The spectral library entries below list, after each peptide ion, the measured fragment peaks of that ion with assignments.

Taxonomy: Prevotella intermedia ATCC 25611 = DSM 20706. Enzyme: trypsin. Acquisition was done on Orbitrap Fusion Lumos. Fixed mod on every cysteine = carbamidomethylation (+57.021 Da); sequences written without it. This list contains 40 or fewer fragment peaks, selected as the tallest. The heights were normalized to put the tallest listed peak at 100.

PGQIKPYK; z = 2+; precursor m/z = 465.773
<pre>
* (84.080 38) imm. K-NH3
* (86.096 10) imm. L/I
* (101.071 18) imm. Q
* (110.071 15)
* (120.080 8)
* (127.086 15) a2
* (129.102 100) y1-H2O
* (130.086 30) y1-NH3
* (136.075 11) imm. Y
* (147.112 44) y1
* (155.081 28) b2
* (175.119 20)
* (186.087 26) int. GQ
* (197.128 6)
* (214.155 7)
* (233.128 13) int. PY-CO
* (242.186 17) int. IK
* (255.145 13) a3
* (261.123 12) int. PY
* (283.140 57) b3
* (299.172 18) int. GQI
* (310.176 13) y2
* (368.228 10) a4
* (389.218 14) y3-H2O
* (396.224 12) b4
* (407.229 65) y3
* (417.248 9) y7²⁺
* (436.756 6)
* (457.259 7) prec-NH3²⁺
* (517.312 8) y4-H2O
* (528.323 10)
* (535.323 20) y4
* (648.409 16) y5
* (664.367 8)
* (687.382 6)
* (691.388 9)
* (759.443 7) y6-NH3
* (776.464 7) y6
* (816.463 7) y7-NH3
* (833.488 67) y7
</pre>
Confidence: near certain, 99%